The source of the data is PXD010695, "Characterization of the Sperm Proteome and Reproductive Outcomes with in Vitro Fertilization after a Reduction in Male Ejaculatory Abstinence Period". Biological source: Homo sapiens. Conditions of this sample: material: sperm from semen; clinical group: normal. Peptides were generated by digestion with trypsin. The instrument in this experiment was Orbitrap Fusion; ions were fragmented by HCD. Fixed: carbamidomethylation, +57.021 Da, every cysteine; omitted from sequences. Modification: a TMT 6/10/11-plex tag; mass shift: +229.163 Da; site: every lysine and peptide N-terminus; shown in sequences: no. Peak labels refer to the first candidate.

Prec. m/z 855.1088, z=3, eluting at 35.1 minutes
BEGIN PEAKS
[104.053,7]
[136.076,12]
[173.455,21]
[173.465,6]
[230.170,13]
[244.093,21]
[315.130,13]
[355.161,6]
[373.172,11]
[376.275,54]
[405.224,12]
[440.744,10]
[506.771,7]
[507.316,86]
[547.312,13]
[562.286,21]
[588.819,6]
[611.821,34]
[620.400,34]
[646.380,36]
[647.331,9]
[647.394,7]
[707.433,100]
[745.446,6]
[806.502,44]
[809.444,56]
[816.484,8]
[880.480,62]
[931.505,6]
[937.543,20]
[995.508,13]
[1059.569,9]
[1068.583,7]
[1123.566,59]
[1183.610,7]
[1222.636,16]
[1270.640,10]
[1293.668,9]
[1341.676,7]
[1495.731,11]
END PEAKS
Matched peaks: 104.053 [imm. M] | 136.076 [imm. Y] | 230.170 [tag ion] | 244.093 [int. N[+0.9840]Q] | 315.130 [int. AN[+0.9840]Q] | 373.172 [int. VASD] | 376.275 [y1] | 507.316 [y2] | 547.312 [b3] | 620.400 [y3] | 646.380 [b4] | 707.433 [y4] | 745.446 [b5-CH4SO] | 806.502 [y5] | 809.444 [b5] | 816.484 [b6-CH4SO] | 880.480 [b6] | 931.505 [b7-CH4SO] | 937.543 [y6] | 995.508 [b7] | 1059.569 [b8-CH4SO] | 1068.583 [y7] | 1123.566 [b8] | 1183.610 [y8] | 1222.636 [b9] | 1270.640 [y9] | 1293.668 [b10] | 1341.676 [y10] | 1495.731 [b12]
Candidate sequences:
1. GLM[+15.9949]VYAN[+0.9840]QVASDMMVSLMK: very strong
Theoretical neutral mass: 2562.2972 Da; Error: +2.9 ppm; Share of listed intensity explained: 84%; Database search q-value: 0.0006; Protein: A-kinase anchor protein 4 (AKAP4, Q5JQC9); Organism: Homo sapiens